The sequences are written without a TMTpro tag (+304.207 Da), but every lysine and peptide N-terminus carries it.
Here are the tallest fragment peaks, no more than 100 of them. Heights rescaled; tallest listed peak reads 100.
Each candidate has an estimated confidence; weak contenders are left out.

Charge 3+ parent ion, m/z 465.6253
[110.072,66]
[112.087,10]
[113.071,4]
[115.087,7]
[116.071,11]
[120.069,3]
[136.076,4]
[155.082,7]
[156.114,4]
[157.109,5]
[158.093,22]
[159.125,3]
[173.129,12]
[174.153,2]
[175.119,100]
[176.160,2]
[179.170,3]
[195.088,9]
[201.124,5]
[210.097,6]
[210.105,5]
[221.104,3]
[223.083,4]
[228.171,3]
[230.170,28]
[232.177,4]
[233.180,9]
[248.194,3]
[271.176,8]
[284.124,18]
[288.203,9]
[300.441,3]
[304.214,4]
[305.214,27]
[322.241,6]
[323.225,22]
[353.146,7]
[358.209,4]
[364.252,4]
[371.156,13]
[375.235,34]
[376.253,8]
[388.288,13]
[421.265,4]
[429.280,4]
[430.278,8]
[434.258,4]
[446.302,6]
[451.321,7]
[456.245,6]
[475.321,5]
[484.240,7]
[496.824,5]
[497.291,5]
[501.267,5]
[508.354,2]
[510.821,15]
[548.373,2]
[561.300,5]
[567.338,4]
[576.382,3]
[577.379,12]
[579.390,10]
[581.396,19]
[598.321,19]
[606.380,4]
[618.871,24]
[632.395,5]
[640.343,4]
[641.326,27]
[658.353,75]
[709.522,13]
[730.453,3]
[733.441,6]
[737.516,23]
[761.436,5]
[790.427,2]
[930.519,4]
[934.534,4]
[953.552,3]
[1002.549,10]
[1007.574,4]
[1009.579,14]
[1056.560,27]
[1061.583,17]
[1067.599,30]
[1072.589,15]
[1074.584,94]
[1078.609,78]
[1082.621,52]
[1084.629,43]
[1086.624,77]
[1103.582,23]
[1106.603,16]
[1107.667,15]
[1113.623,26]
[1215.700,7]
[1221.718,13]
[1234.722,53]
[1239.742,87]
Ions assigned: imm R-NH3 112.087, y1-H2O 157.109, y1-NH3 158.093, y1 175.119, y2-NH3 271.176, internal PGE 284.124, y2 288.203, tag ion 305.214, y3-NH3 358.209, internal PGES 371.156, y3 375.235, b3++ 446.302, internal PGESL 484.240, b4++ 510.821, y5 561.300, y6-H2O 640.343, y6-NH3 641.326, y6 658.353, a1 709.522, b1 737.516, b5 1107.667
First choice: KPGESLR - 0.98
Modifications: only the fixed ones
Elemental formula: C49[13C]14H109N13[15N]4O17
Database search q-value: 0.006
From protein: Immunoglobulin heavy variable 5-10-1 (IGHV5-10-1, A0A0J9YXX1)
Position in protein: 32-38
Protein's organism: Homo sapiens
Order not shown by the fragments: none

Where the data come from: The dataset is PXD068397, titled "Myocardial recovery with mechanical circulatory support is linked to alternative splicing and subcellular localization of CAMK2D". Sample source (organism): Homo sapiens. Proteolysis was carried out with trypsin. Recorded on Q Exactive HF-X. Where isotope peaks gave a fragment's charge, it was converted to its singly charged m/z.